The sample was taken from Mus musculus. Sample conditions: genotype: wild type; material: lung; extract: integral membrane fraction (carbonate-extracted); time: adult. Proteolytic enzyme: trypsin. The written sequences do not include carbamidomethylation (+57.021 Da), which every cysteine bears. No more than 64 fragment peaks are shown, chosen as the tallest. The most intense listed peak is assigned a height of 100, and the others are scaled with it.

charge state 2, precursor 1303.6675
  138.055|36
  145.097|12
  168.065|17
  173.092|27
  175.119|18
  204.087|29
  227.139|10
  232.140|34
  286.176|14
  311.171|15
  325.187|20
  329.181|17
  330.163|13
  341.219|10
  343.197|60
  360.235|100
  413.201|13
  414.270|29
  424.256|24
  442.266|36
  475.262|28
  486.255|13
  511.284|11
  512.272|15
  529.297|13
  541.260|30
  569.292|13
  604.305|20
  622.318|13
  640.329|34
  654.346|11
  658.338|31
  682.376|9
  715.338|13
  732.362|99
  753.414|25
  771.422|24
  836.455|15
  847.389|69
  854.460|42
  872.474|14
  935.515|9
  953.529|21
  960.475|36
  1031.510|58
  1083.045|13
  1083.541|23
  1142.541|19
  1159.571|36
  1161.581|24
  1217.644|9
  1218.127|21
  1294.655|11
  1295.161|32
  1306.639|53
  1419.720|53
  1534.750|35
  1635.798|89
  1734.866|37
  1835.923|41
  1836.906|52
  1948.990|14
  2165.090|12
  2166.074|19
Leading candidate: TALGVSELTVTDLFQAIDQEDKGR
Conf.: 0.99
Alternatives: none
Elemental formula: C112H184N30O41
Mass error: -1.2 ppm
Intensity explained: 78%
Backbone bonds with an ion: 22 of 23
Measured neutral mass: 2605.320 Da
Order not shown by the fragments: T1-A2
Interpreted peaks:
175.119,y1
232.140,y2
360.235,y3
475.262,y4
604.305,y5
732.362,y6
847.389,y7
960.475,y8
1031.510,y9
1159.571,y10
1306.639,y11
1419.720,y12
1534.750,y13
1635.798,y14
1734.866,y15
1835.923,y16
1948.990,y17
1083.045,y19++
173.092,b2
286.176,b3
343.197,b4
442.266,b5
529.297,b6
658.338,b7
771.422,b8
872.474,b9
715.338,y6-NH3
1142.541,y10-NH3
325.187,b4-H2O
424.256,b5-H2O
511.284,b6-H2O
640.329,b7-H2O
753.414,b8-H2O
854.460,b9-H2O
953.529,b10-H2O
145.097,a2
414.270,a5
1294.655,p-H2O++
1295.161,p-NH3++
330.163,SEL internal
341.219,ALGV internal
1083.541,y19++ isotope